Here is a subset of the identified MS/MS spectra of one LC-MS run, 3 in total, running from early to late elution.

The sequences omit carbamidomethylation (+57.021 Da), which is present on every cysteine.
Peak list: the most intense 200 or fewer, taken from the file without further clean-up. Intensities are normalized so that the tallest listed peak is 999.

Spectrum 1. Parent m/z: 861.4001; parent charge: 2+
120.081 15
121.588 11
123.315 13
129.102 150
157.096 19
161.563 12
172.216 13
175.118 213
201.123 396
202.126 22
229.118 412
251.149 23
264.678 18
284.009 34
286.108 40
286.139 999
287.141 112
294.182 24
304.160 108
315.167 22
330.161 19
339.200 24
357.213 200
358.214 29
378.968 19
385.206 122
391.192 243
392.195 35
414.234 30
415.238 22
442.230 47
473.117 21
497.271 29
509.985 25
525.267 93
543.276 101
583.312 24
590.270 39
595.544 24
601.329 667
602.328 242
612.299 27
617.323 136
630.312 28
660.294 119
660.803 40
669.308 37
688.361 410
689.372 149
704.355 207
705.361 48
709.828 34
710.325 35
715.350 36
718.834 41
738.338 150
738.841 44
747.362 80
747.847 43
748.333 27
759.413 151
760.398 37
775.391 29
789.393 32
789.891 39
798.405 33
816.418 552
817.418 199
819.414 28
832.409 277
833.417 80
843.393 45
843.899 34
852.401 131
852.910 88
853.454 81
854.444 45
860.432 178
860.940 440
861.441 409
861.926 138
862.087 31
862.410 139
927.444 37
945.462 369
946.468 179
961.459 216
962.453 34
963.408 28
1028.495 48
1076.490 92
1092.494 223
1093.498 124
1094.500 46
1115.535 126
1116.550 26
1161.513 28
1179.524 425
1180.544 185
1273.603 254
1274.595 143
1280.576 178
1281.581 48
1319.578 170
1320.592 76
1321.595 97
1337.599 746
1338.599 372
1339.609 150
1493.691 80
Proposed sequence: DLGVGTSM(+15.99)EGASPLSER
Conf.: almost certain
Mods: oxidation on M8
Error: -4.7 ppm
Backbone bonds with an ion: 14 of 16
Precursor neutral mass: 1720.786 Da
Stretches of unproven order: D1-L2, P13-L14
Annotated peaks:
129.102,internal GV-CO
157.096,internal GV
175.118,y1+
201.123,a2+
202.126,a2+ isotope
229.118,b2+
286.139,b3+
287.141,b3+ isotope
304.160,y2+
315.167,internal GVGT
357.213,a4+
358.214,a4+ isotope
385.206,b4+
391.192,y3+
392.195,y3+ isotope
414.234,a5+
442.230,b5+
525.267,b6-H2O+
543.276,b6+
583.312,y5-H2O+
590.270,y11++
601.329,y5+
602.328,y5+ isotope
612.299,b7-H2O+
630.312,b7+
660.294,y13-H2O++
669.308,y13++
688.361,y6+
709.828,y14-H2O++
710.325,y14-NH3++
718.834,y14++
738.338,y15-H2O++
738.841,y15-H2O++ isotope
798.405,y8-H2O+
816.418,y8+
817.418,y8+ isotope
852.401,precursor-H2O++
852.910,precursor-H2O++ isotope
927.444,y9-H2O+
945.462,y9+
946.468,y9+ isotope
963.408,b10+
1028.495,y10-CH4SO+
1092.494,y10+
1093.498,y10+ isotope
1094.500,y10+ 2nd isotope
1115.535,y11-CH4SO+
1161.513,y11-H2O+
1179.524,y11+
1273.603,y13-CH4SO+
1274.595,y13-CH4SO+ isotope
1280.576,y12+
1281.581,y12+ isotope
1319.578,y13-H2O+
1320.592,y13-H2O+ isotope
1321.595,y13-H2O+ 2nd isotope
1337.599,y13+
1338.599,y13+ isotope
1339.609,y13+ 2nd isotope
1493.691,y15+

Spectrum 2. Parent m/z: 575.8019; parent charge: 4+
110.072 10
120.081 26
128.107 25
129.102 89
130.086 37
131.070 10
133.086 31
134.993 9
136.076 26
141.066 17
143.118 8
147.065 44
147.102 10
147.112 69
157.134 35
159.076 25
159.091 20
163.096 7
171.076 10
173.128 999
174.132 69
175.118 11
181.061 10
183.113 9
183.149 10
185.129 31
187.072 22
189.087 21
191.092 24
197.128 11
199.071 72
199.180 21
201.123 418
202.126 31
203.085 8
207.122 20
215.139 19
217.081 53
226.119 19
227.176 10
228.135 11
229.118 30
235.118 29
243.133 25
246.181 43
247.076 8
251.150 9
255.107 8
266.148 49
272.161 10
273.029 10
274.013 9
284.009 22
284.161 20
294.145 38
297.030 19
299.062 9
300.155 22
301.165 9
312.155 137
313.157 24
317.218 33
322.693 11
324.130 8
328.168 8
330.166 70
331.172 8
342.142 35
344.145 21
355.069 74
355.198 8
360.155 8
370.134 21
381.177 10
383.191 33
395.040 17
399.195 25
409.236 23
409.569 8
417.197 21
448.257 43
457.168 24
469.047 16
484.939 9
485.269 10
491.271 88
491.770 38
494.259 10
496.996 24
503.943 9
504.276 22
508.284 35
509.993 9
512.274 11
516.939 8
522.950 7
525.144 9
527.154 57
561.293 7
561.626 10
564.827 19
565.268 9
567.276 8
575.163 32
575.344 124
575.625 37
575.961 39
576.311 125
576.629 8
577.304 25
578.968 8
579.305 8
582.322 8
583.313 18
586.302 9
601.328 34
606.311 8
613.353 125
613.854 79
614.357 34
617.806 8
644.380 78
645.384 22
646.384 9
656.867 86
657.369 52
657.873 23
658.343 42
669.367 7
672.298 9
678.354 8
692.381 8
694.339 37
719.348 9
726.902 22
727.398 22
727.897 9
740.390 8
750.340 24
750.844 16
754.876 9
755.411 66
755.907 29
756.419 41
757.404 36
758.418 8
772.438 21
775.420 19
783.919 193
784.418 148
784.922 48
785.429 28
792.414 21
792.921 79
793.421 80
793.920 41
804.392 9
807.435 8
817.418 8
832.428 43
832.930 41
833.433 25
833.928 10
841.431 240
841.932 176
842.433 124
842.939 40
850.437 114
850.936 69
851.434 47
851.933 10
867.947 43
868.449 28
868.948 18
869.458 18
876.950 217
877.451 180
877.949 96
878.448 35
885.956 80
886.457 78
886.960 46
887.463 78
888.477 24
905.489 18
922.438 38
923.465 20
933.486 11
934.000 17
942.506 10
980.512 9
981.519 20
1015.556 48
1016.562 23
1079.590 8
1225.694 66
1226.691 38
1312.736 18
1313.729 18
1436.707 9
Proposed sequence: SLESLADGGSASPIKDQPVMAVK
Conf.: almost certain
Mods: none
Error: +2.4 ppm
Backbone bonds with an ion: 17 of 22
Precursor neutral mass: 2299.178 Da
Stretches of unproven order: S1-L2, G8-S10, K15-D16, P18-V19
Annotated peaks:
129.102,y1-H2O+
130.086,y1-NH3+
141.066,internal SA-H2O
147.112,y1+
157.134,internal LA-CO
159.076,internal SA
173.128,a2+
174.132,a2+ isotope
183.113,b2-H2O+
185.129,internal LA
187.072,internal AD
189.087,internal ES-CO
197.128,internal PV
199.071,internal ES-H2O
201.123,b2+
202.126,b2+ isotope
203.085,internal MA
215.139,internal LE-CO
217.081,internal ES
226.119,internal QP
243.133,internal LE
246.181,y2+
272.161,internal SLA
300.155,internal LAD
312.155,b3-H2O+
313.157,b3-H2O+ isotope
317.218,y3+
322.693,y6++
328.168,internal PVM
330.166,b3+
331.172,b3+ isotope
409.236,y11+++
409.569,y11+++ isotope
417.197,b4+
448.257,y4+
485.269,internal IKDQ
508.284,y9++
512.274,b5-H2O+
564.827,y10++
582.322,internal PIKDQ
583.313,b6-H2O+
613.353,y11++
613.854,y11++ isotope
614.357,y11++ 2nd isotope
644.380,y6+
645.384,y6+ isotope
646.384,y6+ 2nd isotope
656.867,y12++
657.369,y12++ isotope
657.873,y12++ 2nd isotope
692.381,y13++
726.902,y14-H2O++
727.398,y14-H2O++ isotope
727.897,y14-H2O++ 2nd isotope
755.411,y7-NH3+
756.419,y7-NH3+ isotope
772.438,y7+
783.919,y16-H2O++
784.418,y16-H2O++ isotope
784.922,y16-H2O++ 2nd isotope
785.429,y16-H2O++ 3rd isotope
792.921,y16++
793.421,y16++ isotope
793.920,y16++ 2nd isotope
841.431,y17-H2O++
841.932,y17-H2O++ isotope
842.433,y17-H2O++ 2nd isotope
842.939,y17-H2O++ 3rd isotope
850.437,y17++
850.936,y17++ isotope
851.434,y17++ 2nd isotope
851.933,y17++ 3rd isotope
876.950,y18-H2O++
877.451,y18-H2O++ isotope
877.949,y18-H2O++ 2nd isotope
878.448,y18-H2O++ 3rd isotope
885.956,y18++
886.457,y18++ isotope
886.960,y18++ 2nd isotope
887.463,y18++ 3rd isotope
933.486,y19-H2O++
942.506,y19++
1015.556,y9+
1016.562,y9+ isotope
1225.694,y11+
1226.691,y11+ isotope
1312.736,y12+
1313.729,y12+ isotope

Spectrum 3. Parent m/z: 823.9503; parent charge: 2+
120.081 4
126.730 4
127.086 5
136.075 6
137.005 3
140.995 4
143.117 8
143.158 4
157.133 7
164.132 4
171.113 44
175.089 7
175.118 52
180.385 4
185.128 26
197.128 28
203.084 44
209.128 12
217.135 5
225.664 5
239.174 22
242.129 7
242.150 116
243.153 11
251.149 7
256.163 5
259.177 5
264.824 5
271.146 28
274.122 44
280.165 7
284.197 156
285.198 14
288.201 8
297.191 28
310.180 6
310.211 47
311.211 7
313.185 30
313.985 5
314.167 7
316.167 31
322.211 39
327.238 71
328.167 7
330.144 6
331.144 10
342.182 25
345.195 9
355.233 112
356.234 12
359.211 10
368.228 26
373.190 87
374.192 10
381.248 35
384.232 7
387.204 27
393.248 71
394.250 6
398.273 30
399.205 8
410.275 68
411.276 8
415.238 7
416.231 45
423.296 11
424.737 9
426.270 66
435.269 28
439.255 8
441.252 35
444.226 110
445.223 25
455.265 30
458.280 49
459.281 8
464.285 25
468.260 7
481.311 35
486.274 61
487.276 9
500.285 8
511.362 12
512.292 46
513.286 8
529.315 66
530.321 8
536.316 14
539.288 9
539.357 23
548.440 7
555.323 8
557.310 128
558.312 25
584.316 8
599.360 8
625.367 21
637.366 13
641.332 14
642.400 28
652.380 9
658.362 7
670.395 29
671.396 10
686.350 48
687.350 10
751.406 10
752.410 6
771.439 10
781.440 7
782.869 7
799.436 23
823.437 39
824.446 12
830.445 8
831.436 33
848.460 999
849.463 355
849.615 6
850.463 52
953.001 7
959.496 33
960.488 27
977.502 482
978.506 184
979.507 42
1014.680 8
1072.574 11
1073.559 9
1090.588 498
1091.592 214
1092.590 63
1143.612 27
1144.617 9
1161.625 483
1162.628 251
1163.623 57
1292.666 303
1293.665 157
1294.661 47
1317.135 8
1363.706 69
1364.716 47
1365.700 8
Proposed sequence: LGLAMALEPNTTFLR
Conf.: almost certain
Mods: none
Error: -0.1 ppm
Backbone bonds with an ion: 13 of 14
Precursor neutral mass: 1645.886 Da
Stretches of unproven order: L1-G2
Annotated peaks:
120.081,immonium F
143.117,a2+
157.133,internal LA-CO
171.113,b2+
175.089,internal AM-CO
175.118,y1+
185.128,internal LA
203.084,internal AM
242.150,internal GLA
243.153,internal GLA isotope
274.122,internal AMA
284.197,b3+
285.198,b3+ isotope
288.201,y2+
316.167,internal LAM
327.238,a4+
355.233,b4+
356.234,b4+ isotope
373.190,internal GLAM
374.192,internal GLAM isotope
387.204,internal LAMA
424.737,y7++
435.269,y3+
458.280,a5+
459.281,a5+ isotope
468.260,b5-H2O+
486.274,b5+
487.276,b5+ isotope
529.315,a6+
530.321,a6+ isotope
536.316,y4+
557.310,b6+
558.312,b6+ isotope
637.366,y5+
642.400,a7+
652.380,b7-H2O+
670.395,b7+
671.396,b7+ isotope
751.406,y6+
752.410,y6+ isotope
771.439,a8+
799.436,b8+
830.445,y7-H2O+
831.436,y7-NH3+
848.460,y7+
849.463,y7+ isotope
850.463,y7+ 2nd isotope
959.496,y8-H2O+
977.502,y8+
978.506,y8+ isotope
979.507,y8+ 2nd isotope
1072.574,y9-H2O+
1073.559,y9-NH3+
1090.588,y9+
1091.592,y9+ isotope
1092.590,y9+ 2nd isotope
1143.612,y10-H2O+
1144.617,y10-H2O+ isotope
1161.625,y10+
1162.628,y10+ isotope
1163.623,y10+ 2nd isotope
1292.666,y11+
1293.665,y11+ isotope
1294.661,y11+ 2nd isotope
1363.706,y12+
1364.716,y12+ isotope

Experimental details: Taxonomy: Homo sapiens. Protein cleavage by trypsin. The fragments were produced by HCD.